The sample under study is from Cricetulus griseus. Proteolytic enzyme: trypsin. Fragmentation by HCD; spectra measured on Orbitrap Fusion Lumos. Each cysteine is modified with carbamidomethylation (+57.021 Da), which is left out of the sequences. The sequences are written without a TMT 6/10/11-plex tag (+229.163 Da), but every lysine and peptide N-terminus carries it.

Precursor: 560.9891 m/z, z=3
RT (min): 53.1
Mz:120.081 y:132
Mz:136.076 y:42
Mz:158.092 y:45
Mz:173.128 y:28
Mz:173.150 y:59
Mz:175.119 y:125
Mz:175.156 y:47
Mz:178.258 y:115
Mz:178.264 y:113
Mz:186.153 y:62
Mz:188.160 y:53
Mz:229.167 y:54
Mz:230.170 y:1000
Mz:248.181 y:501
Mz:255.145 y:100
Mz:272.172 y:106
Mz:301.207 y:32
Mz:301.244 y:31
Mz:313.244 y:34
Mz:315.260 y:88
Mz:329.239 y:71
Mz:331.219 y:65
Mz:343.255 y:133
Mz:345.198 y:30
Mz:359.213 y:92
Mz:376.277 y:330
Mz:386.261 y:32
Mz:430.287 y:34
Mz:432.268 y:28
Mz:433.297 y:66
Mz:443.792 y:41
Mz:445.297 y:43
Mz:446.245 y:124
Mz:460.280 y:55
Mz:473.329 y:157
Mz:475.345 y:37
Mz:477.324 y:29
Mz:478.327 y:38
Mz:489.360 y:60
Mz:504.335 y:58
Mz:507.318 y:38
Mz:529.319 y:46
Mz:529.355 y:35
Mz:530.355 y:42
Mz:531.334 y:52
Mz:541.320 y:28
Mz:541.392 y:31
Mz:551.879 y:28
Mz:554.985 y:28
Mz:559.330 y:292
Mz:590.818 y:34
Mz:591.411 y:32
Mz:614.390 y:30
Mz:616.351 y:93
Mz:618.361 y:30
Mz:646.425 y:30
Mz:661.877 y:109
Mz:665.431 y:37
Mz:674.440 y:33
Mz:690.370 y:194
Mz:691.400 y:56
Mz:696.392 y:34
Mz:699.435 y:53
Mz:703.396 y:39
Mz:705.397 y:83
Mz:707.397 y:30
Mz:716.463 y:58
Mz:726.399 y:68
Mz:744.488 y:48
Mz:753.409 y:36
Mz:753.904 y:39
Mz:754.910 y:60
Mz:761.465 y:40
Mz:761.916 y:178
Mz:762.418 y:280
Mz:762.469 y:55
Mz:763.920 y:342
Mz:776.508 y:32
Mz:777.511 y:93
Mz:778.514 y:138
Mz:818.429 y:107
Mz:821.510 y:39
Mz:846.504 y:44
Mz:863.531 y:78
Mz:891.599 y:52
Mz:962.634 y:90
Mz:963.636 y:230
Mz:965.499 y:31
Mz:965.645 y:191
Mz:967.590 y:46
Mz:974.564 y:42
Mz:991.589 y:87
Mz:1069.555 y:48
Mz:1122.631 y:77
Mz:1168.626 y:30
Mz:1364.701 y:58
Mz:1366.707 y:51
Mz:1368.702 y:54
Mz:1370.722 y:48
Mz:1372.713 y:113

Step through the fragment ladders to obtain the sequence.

For the precursor at m/z 560.9891 in charge state 3+, the neutral mass is 1679.945 Da.

y ions, from the C-terminus, starting at water plus a proton (19.018):
y1 175.119: +156.101 = R
y2 272.172: +97.053 = P
y4 716.463: +444.291 = a gap that fits K(+229.16) + S (order open)
y5 863.531: +147.068 = F
y6 991.589: +128.058 = Q
y7 1122.631: +131.042 = M
From the last y ion to the whole peptide (MH+): 558.32 = unidentified residues

From the N-terminus, the b series, with one proton (1.007) as its origin:
b1 359.213: +358.206 = E with the terminal +229.16
b2 446.245: +87.032 = S
b3 559.330: +113.085 = L/I
b4 690.370: +131.040 = M
b5 818.429: +128.059 = Q
b6 965.499: +147.070 = F

Result: ESLMQF[444.291]PR, incomplete where a mass is shown. I and L are not distinguished.

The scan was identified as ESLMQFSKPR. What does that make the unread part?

444.291 Da is SK[TMT6plex], whose residues add up to 444.290.
Peptide mass: 1679.943 Da (calculated).

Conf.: 0.99
Ion assignments:
120.08,imm F
158.09,y1-NH3
175.12,y1
230.17,intact tag
255.15,y2-NH3
272.17,y2
331.22,a1
359.21,b1
432.27,y5(2+)
446.25,b2
531.33,a3
541.32,b3-H2O
554.99,p-H2O(3+)
559.33,b3
618.36,y8(2+)
661.88,y9(2+)
690.37,b4
696.39,b8-H2O(2+)
699.44,y4-NH3
705.40,b8(2+)
716.46,y4
818.43,b5
846.50,y5-NH3
863.53,y5
965.50,b6
974.56,y6-NH3
991.59,y6
1122.63,y7